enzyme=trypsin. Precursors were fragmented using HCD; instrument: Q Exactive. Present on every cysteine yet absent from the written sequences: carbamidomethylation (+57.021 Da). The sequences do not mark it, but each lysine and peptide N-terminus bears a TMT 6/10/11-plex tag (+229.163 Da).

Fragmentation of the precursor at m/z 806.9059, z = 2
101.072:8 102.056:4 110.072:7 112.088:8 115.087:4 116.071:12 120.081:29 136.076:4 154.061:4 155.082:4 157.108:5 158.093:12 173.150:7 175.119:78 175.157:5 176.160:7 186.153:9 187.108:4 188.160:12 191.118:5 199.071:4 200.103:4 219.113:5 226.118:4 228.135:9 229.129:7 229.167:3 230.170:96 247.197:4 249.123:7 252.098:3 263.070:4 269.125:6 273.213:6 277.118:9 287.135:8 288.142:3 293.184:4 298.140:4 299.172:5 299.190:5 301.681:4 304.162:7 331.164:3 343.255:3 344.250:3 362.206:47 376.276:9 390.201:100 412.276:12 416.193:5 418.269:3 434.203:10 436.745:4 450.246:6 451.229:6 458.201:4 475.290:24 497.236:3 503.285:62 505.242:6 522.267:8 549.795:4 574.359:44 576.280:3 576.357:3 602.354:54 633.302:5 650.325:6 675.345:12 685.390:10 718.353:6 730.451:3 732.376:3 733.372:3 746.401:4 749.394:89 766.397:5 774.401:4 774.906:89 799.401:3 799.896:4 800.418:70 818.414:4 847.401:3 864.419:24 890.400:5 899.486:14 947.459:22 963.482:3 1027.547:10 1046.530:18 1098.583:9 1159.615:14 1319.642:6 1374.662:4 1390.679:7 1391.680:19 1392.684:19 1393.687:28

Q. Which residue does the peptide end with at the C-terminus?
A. It is arginine (R).

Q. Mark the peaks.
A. Imm-Q 101.072; Imm-E 102.056; Imm-R-NH3 112.088; Imm-F 120.081; y1-H2O 157.108; y1-NH3 158.093; y1 175.119; int(AF-CO) 191.118; int(QA) 200.103; int(AF) 219.113; int(VQ) 228.135; tag ion 230.170; int(FE-CO) 249.123; int(M(+15.99)D) 263.070; int(FE) 277.118; y2-NH3 287.135; int(VQA) 299.172; y2 304.162; a1 362.206; b1 390.201; y3-NH3 434.203; y3 451.229; a2 475.290; b2 503.285; y4-NH3 505.242; y4 522.267; a3 574.359; b3 602.354; y5-NH3 633.302; y5 650.325; b4-CH4SO 685.390; y6-NH3 732.376; b4 749.394; parent-CH4SO++ 774.906; b5-CH4SO 800.418; y7-NH3 847.401; b5 864.419; b6-CH4SO 899.486; y8-CH4SO 947.459; b6 963.482; b7-CH4SO 1027.547; y9-CH4SO 1046.530; b8-CH4SO 1098.583; y10-CH4SO 1159.615

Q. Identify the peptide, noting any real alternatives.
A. CLVM(+15.99)DVQAFER
Reliability: 99%

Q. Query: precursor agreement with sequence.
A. Calculation gives m/z 806.9049, hence an error of +1.3 ppm.

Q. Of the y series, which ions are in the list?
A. y1, y2, y3, y4 and y5.